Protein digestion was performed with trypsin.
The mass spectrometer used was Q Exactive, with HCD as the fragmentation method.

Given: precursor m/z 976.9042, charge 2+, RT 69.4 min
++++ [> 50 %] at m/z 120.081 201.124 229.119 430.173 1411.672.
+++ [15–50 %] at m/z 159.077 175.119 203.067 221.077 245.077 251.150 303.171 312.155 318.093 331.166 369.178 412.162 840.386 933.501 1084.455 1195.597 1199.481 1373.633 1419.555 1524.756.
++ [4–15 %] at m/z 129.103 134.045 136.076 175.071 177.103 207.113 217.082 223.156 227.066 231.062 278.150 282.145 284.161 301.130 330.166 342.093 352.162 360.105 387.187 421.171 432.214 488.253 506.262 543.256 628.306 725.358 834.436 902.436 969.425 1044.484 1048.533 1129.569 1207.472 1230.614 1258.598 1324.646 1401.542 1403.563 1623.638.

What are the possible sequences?
DLTGFPDRLNEDEDDSD, 0.99

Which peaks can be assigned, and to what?
Imm-F at 120.081 | y1 at 134.045 | int TG at 159.077 | a2 at 201.124 | y2-H2O at 203.067 | int ED-CO at 217.082 | y2 at 221.077 | int ED-H2O at 227.066 | b2 at 229.119 | int DD at 231.062 | int ED at 245.077 | b3-H2O at 312.155 | y3-H2O at 318.093 | b3 at 330.166 | int DED-H2O at 342.093 | int DED at 360.105 | b4-H2O at 369.178 | b4 at 387.187 | int PDRLNE at 725.358 | b8 at 902.436 | b10 at 1129.569 | y10 at 1207.472 | a11 at 1230.614 | b11 at 1258.598 | b12 at 1373.633 | y12-H2O at 1401.542 | y12 at 1419.555 | y14 at 1623.638

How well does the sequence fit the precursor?
Calculated m/z 976.9032 implies an error of +1.0 ppm.

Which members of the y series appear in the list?
y1, y2, y10, y12 and y14.

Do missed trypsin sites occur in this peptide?
missed=1; after R8.

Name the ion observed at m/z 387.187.
m/z 387.187 corresponds to b4, i.e. the first 4 residues (DLTG), charge 1+.